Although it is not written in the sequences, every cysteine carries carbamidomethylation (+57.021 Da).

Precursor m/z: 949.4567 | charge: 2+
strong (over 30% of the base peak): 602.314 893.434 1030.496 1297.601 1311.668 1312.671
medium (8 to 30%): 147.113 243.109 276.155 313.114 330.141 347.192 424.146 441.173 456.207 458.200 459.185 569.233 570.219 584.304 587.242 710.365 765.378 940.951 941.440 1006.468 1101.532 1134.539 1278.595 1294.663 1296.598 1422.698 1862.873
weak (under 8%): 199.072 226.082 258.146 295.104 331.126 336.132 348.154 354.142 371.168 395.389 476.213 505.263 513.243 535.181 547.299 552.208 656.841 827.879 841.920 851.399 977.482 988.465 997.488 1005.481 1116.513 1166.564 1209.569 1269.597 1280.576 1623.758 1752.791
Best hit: ESNQQPIAHGAYPGTAEK
Match confidence: 0.99
Modifications: none; Formula: C81H124N24O29; Calculated monoisotopic mass: 1896.8966 Da; Cleavages seen: 12 of 17; Protein: RRM domain-containing protein (SMACR_00702, A0A8S8ZWS9); Protein positions: 262-279; Protein's organism: Sordaria macrospora; Neutral mass: 1896.899 Da
Peak assignments: 147.113: y1, 276.155: y2, 347.192: y3, 505.263: y5, 602.314: y6, 765.378: y7, 893.434: y9, 1030.496: y10, 1101.532: y11, 1311.668: y13, 331.126: b3, 459.185: b4, 587.242: b5, 1005.481: b9, 1296.598: b12, 258.146: y2-H2O, 584.304: y6-H2O, 1422.698: y14-NH3, 199.072: b2-H2O, 313.114: b3-H2O, 441.173: b4-H2O, 569.233: b5-H2O, 570.219: b5-NH3, 1116.513: b11-NH3, 1278.595: b12-H2O, 977.482: a9, 940.951: p-NH3++, 243.109: internal NQ, 330.141: internal SNQ, 371.168: internal NQQ, 456.207: internal PGTAE, 458.200: internal SNQQ, 547.299: internal PIAHGA, 1297.601: b12 isotope, 1312.671: y13 isotope

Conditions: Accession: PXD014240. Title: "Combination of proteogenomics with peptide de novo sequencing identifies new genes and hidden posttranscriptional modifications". Origin (species): Sordaria macrospora. Conditions of this sample: strain: R19027 (wild type); genotype: wild type; genome: PRJNA391581; material: mycelium; time: 7 days; medium: BMM liquid medium; method: trypsin digestion, pH 8. The sample was digested using trypsin.